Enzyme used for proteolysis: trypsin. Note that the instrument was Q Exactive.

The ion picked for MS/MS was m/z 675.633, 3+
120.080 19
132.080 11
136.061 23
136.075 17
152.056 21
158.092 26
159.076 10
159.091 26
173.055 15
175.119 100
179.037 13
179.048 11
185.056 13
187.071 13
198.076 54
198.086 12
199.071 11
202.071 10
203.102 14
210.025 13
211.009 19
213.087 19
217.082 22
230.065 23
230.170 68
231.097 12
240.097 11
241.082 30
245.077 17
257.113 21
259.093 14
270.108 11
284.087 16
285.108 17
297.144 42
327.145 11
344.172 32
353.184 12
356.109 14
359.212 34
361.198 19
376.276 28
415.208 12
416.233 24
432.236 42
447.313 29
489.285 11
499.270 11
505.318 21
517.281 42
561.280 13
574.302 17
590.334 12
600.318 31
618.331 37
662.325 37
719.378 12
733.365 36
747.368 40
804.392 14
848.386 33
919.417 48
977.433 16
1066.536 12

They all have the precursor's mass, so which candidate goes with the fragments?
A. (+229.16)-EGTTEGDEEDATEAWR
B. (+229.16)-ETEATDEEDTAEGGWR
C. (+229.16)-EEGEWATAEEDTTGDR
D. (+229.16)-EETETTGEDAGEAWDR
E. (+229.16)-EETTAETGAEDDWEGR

Option: A; peptide: (+229.16)-EGTTEGDEEDATEAWR. The counts of b and y ions that match are 15 for A, 3 for B, 2 for C, 2 for D and 2 for E.

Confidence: very strong
Ions assigned: 175.119 y1 | 361.198 y2 | 432.236 y3 | 561.280 y4 | 662.325 y5 | 733.365 y6 | 848.386 y7 | 977.433 y8 | 359.212 b1 | 416.233 b2 | 517.281 b3 | 618.331 b4 | 747.368 b5 | 804.392 b6 | 919.417 b7 | 158.092 y1-17 | 344.172 y2-17 | 415.208 y3-17 | 499.270 b3-18 | 600.318 b4-18 | 489.285 a3 | 590.334 a4 | 719.378 a5 | 159.076 GT internal | 173.055 GD internal | 187.071 EG internal | 203.102 TT internal | 213.087 TE-18 internal | 217.082 DE-28 internal | 231.097 TE internal | 241.082 EE-18 internal | 245.077 DE internal | 259.093 EE internal | 159.091 imm W | 230.170 intact tag